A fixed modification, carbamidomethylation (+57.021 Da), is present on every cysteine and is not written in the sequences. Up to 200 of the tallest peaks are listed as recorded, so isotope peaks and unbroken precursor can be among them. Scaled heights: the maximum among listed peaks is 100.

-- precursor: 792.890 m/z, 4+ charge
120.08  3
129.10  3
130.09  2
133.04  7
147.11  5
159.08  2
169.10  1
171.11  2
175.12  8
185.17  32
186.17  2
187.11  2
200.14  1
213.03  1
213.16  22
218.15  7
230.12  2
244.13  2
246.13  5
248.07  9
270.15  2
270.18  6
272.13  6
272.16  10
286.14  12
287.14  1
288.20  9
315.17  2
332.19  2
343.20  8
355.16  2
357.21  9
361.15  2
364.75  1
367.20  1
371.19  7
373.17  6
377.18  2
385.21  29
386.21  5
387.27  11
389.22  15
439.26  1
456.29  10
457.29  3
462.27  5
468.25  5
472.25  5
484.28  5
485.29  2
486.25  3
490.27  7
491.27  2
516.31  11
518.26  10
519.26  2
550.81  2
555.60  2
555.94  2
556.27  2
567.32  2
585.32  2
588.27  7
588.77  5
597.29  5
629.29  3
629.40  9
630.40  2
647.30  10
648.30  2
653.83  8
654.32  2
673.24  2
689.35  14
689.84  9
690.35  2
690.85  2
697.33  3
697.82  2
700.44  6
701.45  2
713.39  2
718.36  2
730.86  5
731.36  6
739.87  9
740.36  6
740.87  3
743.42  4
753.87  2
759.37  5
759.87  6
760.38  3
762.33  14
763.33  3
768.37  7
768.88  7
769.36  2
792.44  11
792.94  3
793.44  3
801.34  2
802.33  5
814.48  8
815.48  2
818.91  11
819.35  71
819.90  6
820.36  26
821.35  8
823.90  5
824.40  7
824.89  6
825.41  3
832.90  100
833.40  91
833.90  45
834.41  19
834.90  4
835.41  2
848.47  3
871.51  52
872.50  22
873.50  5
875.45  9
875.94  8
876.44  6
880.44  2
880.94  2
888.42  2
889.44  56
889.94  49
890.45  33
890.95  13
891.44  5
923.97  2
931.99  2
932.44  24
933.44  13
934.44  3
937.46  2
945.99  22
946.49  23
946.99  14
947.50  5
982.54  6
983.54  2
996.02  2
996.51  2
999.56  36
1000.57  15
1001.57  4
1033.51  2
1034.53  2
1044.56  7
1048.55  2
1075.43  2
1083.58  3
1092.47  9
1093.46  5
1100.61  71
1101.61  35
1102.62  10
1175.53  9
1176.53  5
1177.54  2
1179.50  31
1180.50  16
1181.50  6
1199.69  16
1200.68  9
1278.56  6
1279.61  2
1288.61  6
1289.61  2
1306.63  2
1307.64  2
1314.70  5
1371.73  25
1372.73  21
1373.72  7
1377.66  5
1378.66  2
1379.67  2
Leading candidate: TGLAFPHTAHCLATGEILVSCLGDEEGNAK
Posterior probability: 99%
Competing matches: n/a
PTMs: only the fixed ones; Formula: C135H214N38O46S2; Calculated mass: 3167.5016 Da; Intensity explained: 61%; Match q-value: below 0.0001; Precursor neutral mass: 3167.531 Da
Assigned peaks:
y1 147.11
y2 218.15
y3 332.19
y4 389.22
y5 518.26
y6 647.30
y7 762.33
y8 819.35
y9 932.44
y10 1092.47
y11 1179.50
y12 1278.56
b2 159.08
b3 272.16
b4 343.20
b5 490.27
b10 1033.51
b11^2 597.29
b12 1306.63
b12^2 653.83
b13 1377.66
b13^2 689.35
b14^2 739.87
b15^2 768.37
b16^2 832.90
b16^3 555.60
b17^2 889.44
b18^2 945.99
y1-H2O 129.10
y1-NH3 130.09
y2-H2O 200.14
y3-NH3 315.17
y6-H2O 629.29
y8-H2O 801.34
y8-NH3 802.33
y10-NH3 1075.43
b5-H2O 472.25
b11-H2O 1175.53
b11-H2O^2 588.27
b12-H2O 1288.61
b14-H2O^2 730.86
b15-H2O^2 759.37
b16-H2O^2 823.90
b17-H2O^2 880.44
a5 462.27
internal VS-H2O 169.10
internal GL 171.11
internal LV-CO 185.17
internal VS 187.11
internal LV 213.16
internal ATG 230.12
internal SC 248.07
internal LGD 286.14
internal SCL 361.15
F immonium 120.08
C(cam) immonium 133.04
internal LV-CO+i 186.17
internal LGD+i 287.14
b5+i 491.27
y5+i 519.26
b16^3+i 555.94
b16^3+2i 556.27
b11-H2O^2+i 588.77
y6+i 648.30
b12^2+i 654.32
b13^2+i 689.84
b13^2+2i 690.35
b13^2+3i 690.85
b14-H2O^2+i 731.36
b15-H2O^2+i 759.87
b15-H2O^2+2i 760.38
y7+i 763.33
b15^2+i 768.88
y8+i 820.36
y8+2i 821.35
b16-H2O^2+i 824.40
b16^2+i 833.40
b16^2+2i 833.90
b16^2+3i 834.41
b17-H2O^2+i 880.94
b17^2+i 889.94
b17^2+2i 890.45
b17^2+3i 890.95
y9+i 933.44
y9+2i 934.44
b18^2+i 946.49
b18^2+2i 946.99
b18^2+3i 947.50
b11-H2O+i 1176.53
b11-H2O+2i 1177.54
y11+i 1180.50
y11+2i 1181.50
b12-H2O+i 1289.61
b12+i 1307.64
b13+i 1378.66

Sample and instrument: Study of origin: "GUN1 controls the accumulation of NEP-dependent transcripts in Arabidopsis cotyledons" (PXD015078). Origin (species): Arabidopsis thaliana. Soluble proteins from ground 6 DAS seedlings in HEPES buffer, short SDS-PAGE, in-gel trypsin digestion; nanoLC on a 40 cm C18 column, 60 min gradient, Q Exactive HF DDA (top 30). The sample: strain: Col-0; genotype: wild type; material: seedlings (cotyledons); treatment: lincomycin; time: 6 days after sowing; extract: soluble protein fraction. The protease used was trypsin.